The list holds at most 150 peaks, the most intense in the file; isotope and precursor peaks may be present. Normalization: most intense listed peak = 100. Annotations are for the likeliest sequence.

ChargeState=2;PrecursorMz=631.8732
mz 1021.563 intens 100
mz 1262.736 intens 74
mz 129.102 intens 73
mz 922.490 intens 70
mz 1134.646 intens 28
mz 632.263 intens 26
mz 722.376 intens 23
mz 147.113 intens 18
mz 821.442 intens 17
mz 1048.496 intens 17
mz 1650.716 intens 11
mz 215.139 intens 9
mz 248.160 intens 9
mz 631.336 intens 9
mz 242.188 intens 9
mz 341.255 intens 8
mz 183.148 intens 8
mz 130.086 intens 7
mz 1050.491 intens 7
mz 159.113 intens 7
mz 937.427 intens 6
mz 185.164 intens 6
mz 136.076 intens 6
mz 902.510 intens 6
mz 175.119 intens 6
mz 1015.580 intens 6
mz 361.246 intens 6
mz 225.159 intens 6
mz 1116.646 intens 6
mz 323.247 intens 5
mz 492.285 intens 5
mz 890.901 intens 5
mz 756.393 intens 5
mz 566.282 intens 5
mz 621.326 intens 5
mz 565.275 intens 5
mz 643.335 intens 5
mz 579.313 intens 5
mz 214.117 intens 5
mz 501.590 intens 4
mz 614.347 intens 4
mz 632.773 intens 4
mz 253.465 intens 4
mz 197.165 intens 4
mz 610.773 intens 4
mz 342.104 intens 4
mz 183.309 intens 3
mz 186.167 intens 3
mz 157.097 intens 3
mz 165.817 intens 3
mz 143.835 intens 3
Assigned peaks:
| m/z | ion |
|---|---|
| 147.113 | y1 +K |
| 248.160 | y2 +T |
| 361.246 | y3 +L |
| 492.285 | y4 +M |
| 621.326 | y5 +E |
| 722.376 | y6 +T |
| 821.442 | y7 +V |
| 922.490 | y8 +T |
| 1021.563 | y9 +V |
| 1134.646 | y10 +L |
| 242.188 | b2 +KL |
| 341.255 | b3 +V |
| 902.510 | b8 |
| 1015.580 | b9 +L |
| 1116.646 | b10 +T |
| 129.102 | y1-H2O |
| 130.086 | y1-NH3 |
| 225.159 | b2-NH3 |
| 323.247 | b3-H2O |
| 1262.736 | prec |
| 215.139 | LT internal |
Top hit: KLVTVTEMLTK, firm
Modified residues: none; Theoretical neutral mass: 1261.7316 Da; Precursor error: +0.2 ppm; Share of listed intensity explained: 72%; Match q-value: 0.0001; Observed mass: 1261.732 Da

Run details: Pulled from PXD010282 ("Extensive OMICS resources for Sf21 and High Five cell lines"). Organisms in this study: Spodoptera frugiperda and Trichoplusia ni. Recorded for this sample: strain: High Five; material: cells; extract: tryptic peptides, high pH reversed-phase prefractionated; method: MaxQuant Andromeda peak list, HCD FTMS. Digestion: trypsin. Multiply charged fragments may be listed at their singly charged m/z, since the data were charge-deconvoluted.